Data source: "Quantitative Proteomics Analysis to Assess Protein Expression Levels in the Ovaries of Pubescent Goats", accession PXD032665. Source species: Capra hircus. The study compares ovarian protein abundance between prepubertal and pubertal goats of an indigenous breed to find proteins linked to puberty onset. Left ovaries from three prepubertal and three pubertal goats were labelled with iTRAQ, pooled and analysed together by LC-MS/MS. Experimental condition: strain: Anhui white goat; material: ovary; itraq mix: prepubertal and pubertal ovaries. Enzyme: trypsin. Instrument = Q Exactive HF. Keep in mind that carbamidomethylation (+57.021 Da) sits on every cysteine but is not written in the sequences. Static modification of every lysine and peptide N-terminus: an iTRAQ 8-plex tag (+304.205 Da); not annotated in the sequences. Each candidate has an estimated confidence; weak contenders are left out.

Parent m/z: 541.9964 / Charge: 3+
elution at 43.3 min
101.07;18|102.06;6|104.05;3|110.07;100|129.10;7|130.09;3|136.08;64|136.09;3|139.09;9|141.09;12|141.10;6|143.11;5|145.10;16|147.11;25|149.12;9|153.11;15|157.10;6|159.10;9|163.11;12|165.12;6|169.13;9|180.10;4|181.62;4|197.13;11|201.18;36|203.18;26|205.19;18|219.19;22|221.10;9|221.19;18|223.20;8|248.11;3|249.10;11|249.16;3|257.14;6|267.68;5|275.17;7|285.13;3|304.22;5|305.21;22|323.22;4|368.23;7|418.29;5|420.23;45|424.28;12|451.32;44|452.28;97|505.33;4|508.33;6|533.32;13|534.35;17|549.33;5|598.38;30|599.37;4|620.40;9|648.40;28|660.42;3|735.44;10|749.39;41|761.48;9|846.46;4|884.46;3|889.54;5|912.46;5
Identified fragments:
110.07  immonium H
452.28  b1
451.32  y1
598.38  y2
648.40  b3
305.21  tag ion
101.07  immonium Q
424.28  a1
735.44  y3
620.40  a3
761.48  b4
368.23  y3^2+
549.33  b2
889.54  b5
846.46  y4-17
Peptide: FPVIQHFK - 0.99
Modifications: only the fixed ones; Explained intensity: 41%; Backbone bonds with an ion: 7 of 7; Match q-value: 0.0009; Order not shown by the fragments: none